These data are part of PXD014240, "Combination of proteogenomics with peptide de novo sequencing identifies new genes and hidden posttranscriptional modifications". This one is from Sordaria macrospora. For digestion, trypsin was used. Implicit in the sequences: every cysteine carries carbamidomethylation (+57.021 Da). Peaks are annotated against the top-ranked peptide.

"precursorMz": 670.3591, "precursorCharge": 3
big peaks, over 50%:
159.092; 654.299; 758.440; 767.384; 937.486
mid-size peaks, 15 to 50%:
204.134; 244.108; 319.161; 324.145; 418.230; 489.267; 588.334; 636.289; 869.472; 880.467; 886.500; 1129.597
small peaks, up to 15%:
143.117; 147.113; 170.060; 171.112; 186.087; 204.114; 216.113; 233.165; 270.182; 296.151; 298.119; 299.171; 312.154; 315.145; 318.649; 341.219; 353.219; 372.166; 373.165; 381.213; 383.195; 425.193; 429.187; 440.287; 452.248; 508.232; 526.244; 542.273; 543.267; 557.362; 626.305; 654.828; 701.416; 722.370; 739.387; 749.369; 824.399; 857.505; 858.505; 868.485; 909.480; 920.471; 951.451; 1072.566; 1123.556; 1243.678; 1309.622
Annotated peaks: y1 147.113, y2 204.134, y3 319.161, y4 418.230, y5 489.267, y6 588.334, y7 701.416, y8 758.440, y9 886.500, y11 1129.597, b2 324.145, b3 425.193, b4 526.244, b5 654.299, b6 767.384, b7 880.467, b8 937.486, b9 1123.556, b11²⁺ 654.828, y9-H2O 868.485, y9-NH3 869.472, b4-H2O 508.232, b5-H2O 636.289, b5-H2O²⁺ 318.649, b6-H2O 749.369, a2 296.151, a5 626.305, a6 739.387, LG-CO internal 143.117, LG internal 171.112, QG internal 186.087, GW-CO internal 216.113, GW internal 244.108, GLV internal 270.182, QGL internal 299.171, WQ internal 315.145, GLVA internal 341.219, GWQ internal 372.166, GWQG internal 429.187, immonium W 159.092
Possible peptides:
- HWTTQILGWQGLVAVDGK | 99%
Mods: none
Elemental formula: C93H141N25O25
Matched intensity: 88%
Bond coverage: 16 of 17
Species: Sordaria macrospora